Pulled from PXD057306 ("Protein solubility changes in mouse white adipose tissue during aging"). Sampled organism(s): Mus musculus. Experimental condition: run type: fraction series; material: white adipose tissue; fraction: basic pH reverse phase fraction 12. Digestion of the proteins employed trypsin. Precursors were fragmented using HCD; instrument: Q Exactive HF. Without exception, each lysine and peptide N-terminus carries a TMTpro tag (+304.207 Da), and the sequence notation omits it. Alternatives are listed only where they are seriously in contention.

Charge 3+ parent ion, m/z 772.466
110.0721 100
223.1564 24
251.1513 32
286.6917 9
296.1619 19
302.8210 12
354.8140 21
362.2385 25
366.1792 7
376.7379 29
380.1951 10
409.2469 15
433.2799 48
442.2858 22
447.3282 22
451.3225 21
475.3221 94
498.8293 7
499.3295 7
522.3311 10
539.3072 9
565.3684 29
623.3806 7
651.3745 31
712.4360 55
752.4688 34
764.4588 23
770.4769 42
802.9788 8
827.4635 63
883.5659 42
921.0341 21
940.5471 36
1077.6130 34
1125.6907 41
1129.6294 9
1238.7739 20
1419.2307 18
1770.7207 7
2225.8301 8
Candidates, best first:
1. GLPPTLLELHLDFNK [0.99]
Mods: only the fixed ones
Chemical formula: C96[13C]14H177N21[15N]4O28
Bonds covered: 11 of 14
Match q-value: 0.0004
Protein match: Asporin (Aspn, Q99MQ4)
Taxon: Mus musculus
Order taken from the database: P3-T5, L7-E8
Labelled peaks:
| m/z | ion |
|---|---|
| 451.3225 | y1 |
| 565.3684 | y2 |
| 712.4360 | y3 |
| 827.4635 | y4 |
| 940.5471 | y5 |
| 1077.6130 | y6 |
| 539.3072 | y6(2+) |
| 921.0341 | y13(2+) |
| 362.2385 | b1 |
| 475.3221 | b2 |
| 770.4769 | b5 |
| 883.5659 | b6 |
| 1125.6907 | b8 |
| 1238.7739 | b9 |
| 752.4688 | b5-H2O |
| 447.3282 | a2 |
| 223.1564 | internal LH-CO |
| 251.1513 | internal LH |
| 296.1619 | internal PPT |
| 366.1792 | internal HLD |
| 380.1951 | internal ELH |
| 409.2469 | internal LPPT |
| 522.3311 | internal PPTLL |
| 651.3745 | internal PPTLLE |
| 110.0721 | immonium H |